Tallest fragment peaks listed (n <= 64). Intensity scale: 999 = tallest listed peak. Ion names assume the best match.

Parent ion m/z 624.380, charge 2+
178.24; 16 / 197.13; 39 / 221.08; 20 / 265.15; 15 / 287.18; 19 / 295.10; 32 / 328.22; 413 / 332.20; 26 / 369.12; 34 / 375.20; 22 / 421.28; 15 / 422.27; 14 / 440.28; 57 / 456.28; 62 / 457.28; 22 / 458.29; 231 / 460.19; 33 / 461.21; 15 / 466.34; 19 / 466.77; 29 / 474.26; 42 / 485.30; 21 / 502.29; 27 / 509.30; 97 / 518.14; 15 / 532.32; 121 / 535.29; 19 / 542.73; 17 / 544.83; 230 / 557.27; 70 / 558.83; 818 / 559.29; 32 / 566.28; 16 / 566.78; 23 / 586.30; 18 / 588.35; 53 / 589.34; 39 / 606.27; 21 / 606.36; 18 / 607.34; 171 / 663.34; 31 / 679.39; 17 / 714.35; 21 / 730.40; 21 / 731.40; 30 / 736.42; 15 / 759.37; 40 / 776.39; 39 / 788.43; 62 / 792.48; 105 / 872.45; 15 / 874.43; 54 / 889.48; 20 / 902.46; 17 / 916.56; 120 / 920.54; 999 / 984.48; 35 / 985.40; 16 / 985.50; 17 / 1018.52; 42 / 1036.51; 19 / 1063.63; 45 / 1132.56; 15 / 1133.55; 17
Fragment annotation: 328.22: y_3, 456.28: y_4, 916.56: y_8, 1063.63: y_9, 532.32: y_9²⁺, 332.20: b_3, 679.39: b_6, 792.48: b_7, 920.54: b_8, 509.30: b_9²⁺, 558.83: b_10²⁺, 197.13: int. PV
Suggested sequence: ALFPHLLQPVL 99%
Formula: C62H98N14O13 | Theoretical neutral mass: 1246.7438 Da | Share of listed intensity explained: 59% | Backbone bonds with an ion: 7 of 10 | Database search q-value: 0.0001 | Source protein: Exportin-2 (CSE1L, P55060) | Taxon: Homo sapiens | Order taken from the database: A1-L2, P4-L6

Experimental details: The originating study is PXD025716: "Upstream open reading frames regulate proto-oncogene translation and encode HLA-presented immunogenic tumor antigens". The sample was taken from Homo sapiens. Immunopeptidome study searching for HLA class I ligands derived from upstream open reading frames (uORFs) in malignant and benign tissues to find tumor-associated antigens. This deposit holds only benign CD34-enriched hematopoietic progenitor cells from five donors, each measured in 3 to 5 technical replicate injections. Sample conditions: material: CD34-enriched hematopoietic progenitor cells from mobilized blood; clinical group: benign (no hematological malignancy); extract: HLA class I peptides (W6/32 immunoaffinity); method: nano-LC-MS/MS, Orbitrap Fusion Lumos, CID, positive. Note that the peptides were measured with no protease digestion. Fragmentation was done with CID.